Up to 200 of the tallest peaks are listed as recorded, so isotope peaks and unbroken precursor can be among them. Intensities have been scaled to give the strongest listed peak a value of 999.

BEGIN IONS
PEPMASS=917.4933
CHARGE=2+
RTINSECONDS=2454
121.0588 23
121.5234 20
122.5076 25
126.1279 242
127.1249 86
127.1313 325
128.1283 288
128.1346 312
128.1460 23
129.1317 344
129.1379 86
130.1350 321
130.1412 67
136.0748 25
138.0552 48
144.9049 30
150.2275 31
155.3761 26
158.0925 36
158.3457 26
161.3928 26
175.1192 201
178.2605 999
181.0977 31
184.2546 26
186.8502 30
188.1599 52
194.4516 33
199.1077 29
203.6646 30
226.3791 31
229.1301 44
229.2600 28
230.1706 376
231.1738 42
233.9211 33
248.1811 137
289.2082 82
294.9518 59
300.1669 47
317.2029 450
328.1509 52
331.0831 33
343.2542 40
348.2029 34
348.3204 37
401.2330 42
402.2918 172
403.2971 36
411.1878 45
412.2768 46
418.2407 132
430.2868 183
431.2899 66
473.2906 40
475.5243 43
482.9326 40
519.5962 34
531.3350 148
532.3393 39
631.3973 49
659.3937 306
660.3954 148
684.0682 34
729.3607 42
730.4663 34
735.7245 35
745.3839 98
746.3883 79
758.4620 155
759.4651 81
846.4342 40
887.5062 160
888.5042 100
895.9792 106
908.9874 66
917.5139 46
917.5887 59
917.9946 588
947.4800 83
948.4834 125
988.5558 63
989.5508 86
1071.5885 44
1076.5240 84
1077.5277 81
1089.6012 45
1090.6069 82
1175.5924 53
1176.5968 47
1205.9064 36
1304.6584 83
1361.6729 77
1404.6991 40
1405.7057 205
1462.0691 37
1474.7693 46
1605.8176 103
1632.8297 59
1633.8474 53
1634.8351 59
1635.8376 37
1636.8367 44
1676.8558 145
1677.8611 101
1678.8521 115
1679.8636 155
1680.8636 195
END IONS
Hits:
* [+229.1629]-SITQVETTPTETAAR - 0.99
Chemical formula: C74[13C]4H133N20[15N]O29
Mass error: +2.1 ppm
Bonds covered: 10 of 14
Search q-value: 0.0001
Fragment ions: b1 (317.20), whole tag (230.17), reporter (129.13), reporter (127.13), reporter (130.14), reporter (128.13), b4 (659.39), reporter (128.13), reporter (126.13), y1 (175.12), b2 (430.29), a2 (402.29), b6 (887.51), b5 (758.46), b4 isotope (660.40), b3 (531.34), y4 (418.24), b6 isotope (888.50), y7 (745.38), reporter (127.12), reporter (129.14), y10 (1076.52), y9 (947.48), a1 (289.21), b5 isotope (759.47), y10 isotope (1077.53), y7 isotope (746.39), reporter (130.14), b2 isotope (431.29), precursor-NH3^2 (908.99), b7 (988.56), y11 (1175.59), int. PTE (328.15), a4 (631.40), y11 isotope (1176.60), y3-NH3 (300.17), b2-H2O (412.28), b8 (1089.60), y2-NH3 (229.13), b8-H2O (1071.59), whole tag isotope (231.17), y13 (1404.70), y8 (846.43), b3 isotope (532.34), a2 isotope (403.30), y1-NH3 (158.09), a5 (730.47)

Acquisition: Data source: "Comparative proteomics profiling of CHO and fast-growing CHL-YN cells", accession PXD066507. The sample was sourced from Cricetulus griseus. Sample conditions: tmt channels: CHO-K1-IgG cells, CHL-YN-IgG cells, lung tissue (triplicates); fraction: 24. The protein sample was treated with trypsin for digestion. Instrument used: Orbitrap Fusion Lumos. Fragmentation used: HCD.